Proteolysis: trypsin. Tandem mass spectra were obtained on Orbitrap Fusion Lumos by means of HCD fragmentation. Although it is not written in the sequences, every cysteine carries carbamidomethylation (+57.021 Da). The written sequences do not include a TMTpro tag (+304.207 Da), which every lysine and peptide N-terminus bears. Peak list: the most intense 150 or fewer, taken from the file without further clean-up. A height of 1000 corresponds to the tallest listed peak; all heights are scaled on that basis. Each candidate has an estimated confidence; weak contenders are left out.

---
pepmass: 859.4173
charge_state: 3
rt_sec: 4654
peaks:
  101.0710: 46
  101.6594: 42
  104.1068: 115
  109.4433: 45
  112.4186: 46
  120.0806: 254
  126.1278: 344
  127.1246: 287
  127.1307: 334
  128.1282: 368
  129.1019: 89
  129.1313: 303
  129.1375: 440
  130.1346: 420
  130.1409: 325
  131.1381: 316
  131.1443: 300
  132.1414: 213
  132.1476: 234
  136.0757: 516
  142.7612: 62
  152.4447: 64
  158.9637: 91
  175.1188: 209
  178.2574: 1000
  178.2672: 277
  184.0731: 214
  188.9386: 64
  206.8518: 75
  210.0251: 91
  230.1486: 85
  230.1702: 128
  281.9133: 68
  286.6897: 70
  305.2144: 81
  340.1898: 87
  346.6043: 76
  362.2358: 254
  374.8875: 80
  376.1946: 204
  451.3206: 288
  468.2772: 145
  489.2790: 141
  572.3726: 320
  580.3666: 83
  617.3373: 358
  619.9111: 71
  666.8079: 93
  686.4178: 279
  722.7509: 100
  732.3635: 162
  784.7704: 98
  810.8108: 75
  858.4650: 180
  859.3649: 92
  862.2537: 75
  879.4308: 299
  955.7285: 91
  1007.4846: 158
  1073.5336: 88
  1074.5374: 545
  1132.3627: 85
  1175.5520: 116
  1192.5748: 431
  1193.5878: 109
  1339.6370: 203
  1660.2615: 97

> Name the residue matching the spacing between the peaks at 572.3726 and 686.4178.
They sit 114.0452 apart, and that matches asparagine (N) (residue mass 114.0429).

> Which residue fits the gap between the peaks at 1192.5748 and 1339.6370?
The peaks are 147.0622 apart, matching phenylalanine (F) with residue mass 147.0684.

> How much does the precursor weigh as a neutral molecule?
2575.230 Da, found by subtracting 1.00728 from the m/z and multiplying the difference by 3.

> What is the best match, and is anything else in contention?
GPLNGDTDYFGQQFDQLSNR
Confidence: confident

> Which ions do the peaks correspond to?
{"101.0710": "immonium Q", "120.0806": "immonium F", "126.1278": "reporter", "127.1246": "reporter", "127.1307": "reporter", "128.1282": "reporter", "129.1313": "reporter", "129.1375": "reporter", "130.1346": "reporter", "130.1409": "reporter", "131.1381": "reporter", "131.1443": "reporter", "132.1414": "reporter", "132.1476": "reporter", "136.0757": "immonium Y", "175.1188": "y1", "305.2144": "tag ion", "362.2358": "b1", "376.1946": "y3", "489.2790": "y4", "572.3726": "b3", "617.3373": "y5", "686.4178": "b4", "732.3635": "y6", "879.4308": "y7", "1007.4846": "y8", "1074.5374": "b8", "1175.5520": "y10-NH3", "1192.5748": "y10", "1193.5878": "y10 iso1", "1339.6370": "y11"}

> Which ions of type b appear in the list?
b1, b3, b4 and b8.

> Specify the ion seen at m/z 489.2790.
m/z 489.2790 is due to y4, that is, the last 4 residues (LSNR), charge 1+.

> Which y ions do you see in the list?
y1, y3, y4, y5, y6, y7, y8, y10 and y11.

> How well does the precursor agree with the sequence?
Calc. m/z 859.4161, error +1.4 ppm.